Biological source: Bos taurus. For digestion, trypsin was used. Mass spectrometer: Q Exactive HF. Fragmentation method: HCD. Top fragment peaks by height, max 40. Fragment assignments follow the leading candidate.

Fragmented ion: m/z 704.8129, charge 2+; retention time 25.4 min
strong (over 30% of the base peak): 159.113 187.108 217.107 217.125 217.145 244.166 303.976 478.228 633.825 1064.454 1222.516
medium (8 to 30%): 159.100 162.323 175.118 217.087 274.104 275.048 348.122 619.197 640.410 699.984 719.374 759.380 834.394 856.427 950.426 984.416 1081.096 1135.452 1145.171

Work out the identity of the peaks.
175.12 (y1), 478.23 (y4), 719.37 (y6), 834.39 (y7), 1064.45 (y9), 1222.52 (y11), 187.11 (b2), 159.11 (a2), 274.10 (internal SAD)

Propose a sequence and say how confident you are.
{"SVSADDDLQESSR": "confident, 99%"}

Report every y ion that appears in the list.
y1, y4, y6, y7, y9 and y11.

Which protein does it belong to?
Negative elongation factor E (NELFE, Q0V898), residues 113 to 125.

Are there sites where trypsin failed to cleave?
Zero missed sites.

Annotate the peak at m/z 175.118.
At m/z 175.118 the ion is y1, which denotes the last residue (R), charge 1+.